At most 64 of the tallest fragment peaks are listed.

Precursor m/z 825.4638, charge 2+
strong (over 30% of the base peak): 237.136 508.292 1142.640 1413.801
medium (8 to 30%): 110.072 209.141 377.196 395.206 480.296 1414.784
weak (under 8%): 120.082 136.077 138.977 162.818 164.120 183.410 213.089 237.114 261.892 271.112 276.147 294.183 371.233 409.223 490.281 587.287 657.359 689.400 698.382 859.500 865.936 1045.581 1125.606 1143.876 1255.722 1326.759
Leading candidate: HVSAIPWGISATAALR
Estimated probability: 90%
PTMs: none; Elemental formula: C75H120N22O20; Calculated mass: 1648.9049 Da; Explained intensity: 84%; Bond coverage: 7 of 15; From protein: Thioredoxin-dependent peroxide reductase, mitochondrial (PRDX3, P30048); Location: 16-31; Protein's organism: Homo sapiens
Annotation: y11 1142.640, b2 237.136, b5 508.292, y14 1413.801, b4 395.206, a2 209.141, a5 480.296, H immonium 110.072, b4-H2O 377.196, y12 1255.722, y13 1326.759, y7 689.400, y9 859.500, y10 1045.581, y11-NH3 1125.606, b5-H2O 490.281, VSAI internal 371.233

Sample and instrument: Source species: Homo sapiens. Enzyme used for proteolysis: trypsin. Fragmented by HCD.